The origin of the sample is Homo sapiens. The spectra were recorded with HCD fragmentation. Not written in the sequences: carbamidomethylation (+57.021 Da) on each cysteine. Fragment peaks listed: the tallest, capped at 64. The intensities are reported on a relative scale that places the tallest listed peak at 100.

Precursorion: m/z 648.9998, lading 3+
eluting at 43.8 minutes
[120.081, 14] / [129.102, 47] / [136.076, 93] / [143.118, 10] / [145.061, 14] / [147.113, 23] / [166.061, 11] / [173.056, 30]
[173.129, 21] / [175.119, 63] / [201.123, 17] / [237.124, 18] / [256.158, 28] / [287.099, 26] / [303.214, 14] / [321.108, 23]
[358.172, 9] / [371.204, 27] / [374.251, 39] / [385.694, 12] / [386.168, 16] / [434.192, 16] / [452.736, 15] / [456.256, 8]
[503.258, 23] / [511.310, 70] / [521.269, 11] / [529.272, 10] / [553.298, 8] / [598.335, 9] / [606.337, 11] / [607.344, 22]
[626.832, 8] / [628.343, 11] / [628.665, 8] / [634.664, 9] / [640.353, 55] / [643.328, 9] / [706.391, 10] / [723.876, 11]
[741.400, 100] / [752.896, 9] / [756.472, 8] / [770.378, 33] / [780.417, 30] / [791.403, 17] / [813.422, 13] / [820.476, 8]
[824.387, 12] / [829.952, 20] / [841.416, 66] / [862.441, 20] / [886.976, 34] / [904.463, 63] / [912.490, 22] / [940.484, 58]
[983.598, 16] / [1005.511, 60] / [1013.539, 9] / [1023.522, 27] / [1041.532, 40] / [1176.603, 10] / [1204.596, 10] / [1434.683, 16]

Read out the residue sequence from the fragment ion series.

Precursor (3+) at m/z 648.9998: neutral mass 1943.978 Da.

y series, read from the C-terminus, beginning at water plus a proton (19.018):
y1 175.119: +156.101 = R
y2 303.214: +128.095 = K
y3 374.251: +71.037 = A
y4 511.310: +137.059 = H
y5 640.353: +129.043 = E
y6 741.400: +101.047 = T
y7 904.463: +163.063 = Y
y8 1005.511: +101.048 = T
Interval from the last y ion to the full peptide (MH+): 939.47 = an unassigned stretch

b-ion series, N-terminus onward, starting at 1.007 (a proton):
b ion 173.056: +172.049 = perhaps D + G (order unknown)
b ion 287.099: +114.043 = N
b ion 386.168: +99.069 = V
b ion 770.378: +384.210 = an unassigned stretch
b ion 841.416: +71.038 = A
b ion 940.484: +99.068 = V
b ion 1041.532: +101.048 = T
b ion 1204.596: +163.064 = Y
b ion 1434.683: +230.087 = perhaps E + T (order unknown)

That gives (172.049 Da)NV(384.210 Da)AVTYTEHAKR; these steps do not settle the rest.

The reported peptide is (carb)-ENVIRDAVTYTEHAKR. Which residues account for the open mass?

(carb)-E weighs 172.048, for the gap of 172.049.
IRD weighs 384.212, for the gap of 384.210.
The whole peptide comes to 1943.981 Da, against 1943.978 measured.

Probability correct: 0.99
Labelled peaks:
  136.076 imm Y
  145.061 a1
  173.056 b1
  173.129 internal VT-CO
  175.119 y1
  201.123 internal VT
  256.158 y4 2+
  287.099 b2
  303.214 y2
  358.172 a3
  371.204 y6 2+
  374.251 y3
  385.694 b6 2+
  386.168 b3
  452.736 y7 2+
  456.256 internal IRDA
  503.258 y8 2+
  511.310 y4
  521.269 b9 2+
  640.353 y5
  643.328 precursor-NH3 3+
  723.876 y12 2+
  741.400 y6
  770.378 b6
  780.417 y13 2+
  813.422 a7
  824.387 b7-NH3
  829.952 y14 2+
  841.416 b7
  886.976 y15 2+
  904.463 y7
  912.490 a8
  940.484 b8
  1005.511 y8
  1013.539 a9
  1023.522 b9-H2O
  1041.532 b9
  1176.603 a10
  1204.596 b10
  1434.683 b12